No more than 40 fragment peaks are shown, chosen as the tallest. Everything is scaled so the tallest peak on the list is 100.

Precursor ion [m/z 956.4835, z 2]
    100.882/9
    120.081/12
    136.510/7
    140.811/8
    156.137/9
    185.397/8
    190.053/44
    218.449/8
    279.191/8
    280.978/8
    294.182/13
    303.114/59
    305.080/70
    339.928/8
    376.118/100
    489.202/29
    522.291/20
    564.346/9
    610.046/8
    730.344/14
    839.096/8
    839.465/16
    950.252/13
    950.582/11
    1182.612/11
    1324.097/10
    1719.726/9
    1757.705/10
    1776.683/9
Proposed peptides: {"(ac)-M(ox)DALQLANSAFAVDLFK": "almost certain"}
Elemental formula: C86H134N20O27S
Monoisotopic mass: 1910.9448 Da
Matched intensity: 60%
Precursor neutral mass: 1910.952 Da
Residues the ladder does not order: Q5-L6, A7-A10, F11-V13, D14-L15, F16-K17
Fragment assignments:
F immonium 120.081
b1 190.053
y2 294.182
b2 305.080
b3 376.118
b4 489.202
y4 522.291
b6 730.344
y7 839.465
y11 1182.612

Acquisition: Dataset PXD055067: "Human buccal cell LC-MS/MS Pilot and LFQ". organism=Homo sapiens. Sample conditions: material: buccal epithelial cells; clinical group: healthy control. Protein digestion was performed with trypsin. Instrument: Q Exactive HF-X, HCD.